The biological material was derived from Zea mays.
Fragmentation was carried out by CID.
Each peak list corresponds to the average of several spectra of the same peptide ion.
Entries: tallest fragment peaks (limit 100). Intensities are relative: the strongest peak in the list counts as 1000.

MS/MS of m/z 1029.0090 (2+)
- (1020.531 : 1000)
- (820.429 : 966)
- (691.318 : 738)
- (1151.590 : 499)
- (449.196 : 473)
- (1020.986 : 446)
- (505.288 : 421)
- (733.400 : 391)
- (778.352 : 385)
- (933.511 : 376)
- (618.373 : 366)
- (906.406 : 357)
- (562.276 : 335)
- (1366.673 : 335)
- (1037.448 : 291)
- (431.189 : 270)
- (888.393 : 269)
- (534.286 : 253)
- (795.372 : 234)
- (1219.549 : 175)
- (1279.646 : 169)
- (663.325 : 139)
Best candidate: AFTELESQMSLSDLGLTSK [99%]
Theoretical neutral mass: 2056.0034 Da
Explained intensity: 92%
Bond coverage: 11 of 18
Residues whose order the peaks leave open: A1-E4, G15-K19
Annotation: {"431.19": "b4-H2O", "449.20": "b4", "505.29": "y5", "534.29": "a5", "562.28": "b5", "618.37": "y6", "663.33": "a6", "691.32": "b6", "733.40": "y7", "778.35": "b7", "820.43": "y8", "888.39": "b8-H2O", "906.41": "b8", "933.51": "y9", "1020.53": "y10", "1037.45": "b9", "1151.59": "y11", "1219.55": "b11-H2O", "1279.65": "y12", "1366.67": "y13"}